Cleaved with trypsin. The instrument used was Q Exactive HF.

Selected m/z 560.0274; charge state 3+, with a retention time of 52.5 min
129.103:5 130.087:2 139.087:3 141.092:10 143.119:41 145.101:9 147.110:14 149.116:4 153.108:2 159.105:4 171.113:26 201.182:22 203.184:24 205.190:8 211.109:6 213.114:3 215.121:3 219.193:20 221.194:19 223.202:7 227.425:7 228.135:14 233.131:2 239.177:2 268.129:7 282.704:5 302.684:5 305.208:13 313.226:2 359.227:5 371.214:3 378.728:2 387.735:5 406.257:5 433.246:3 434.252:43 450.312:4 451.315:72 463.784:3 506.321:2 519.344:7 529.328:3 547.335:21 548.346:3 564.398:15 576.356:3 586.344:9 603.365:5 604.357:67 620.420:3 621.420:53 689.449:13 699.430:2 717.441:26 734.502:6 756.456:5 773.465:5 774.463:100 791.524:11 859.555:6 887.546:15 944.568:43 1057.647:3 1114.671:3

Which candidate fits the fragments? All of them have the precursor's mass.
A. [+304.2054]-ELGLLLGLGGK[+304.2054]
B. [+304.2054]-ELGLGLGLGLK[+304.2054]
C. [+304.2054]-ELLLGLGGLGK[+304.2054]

Answer: B
Ion types: b and y; matched: 5 for A, 15 for B and 5 for C.

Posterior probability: 99%
Assignments:
y1	451.315
y2	564.398
y2 2+	282.704
y3	621.420
y4	734.502
y5	791.524
b1	434.252
b2	547.335
b3	604.357
b4	717.441
b5	774.463
b6	887.546
b7	944.568
b8	1057.647
b9	1114.671
b2-H2O	529.328
b3-H2O	586.344
b4-H2O	699.430
b5-H2O	756.456
a1	406.257
a2	519.344
a3	576.356
a4	689.449
a6	859.555
int LG-CO	143.119
int LG	171.113
int GLG	228.135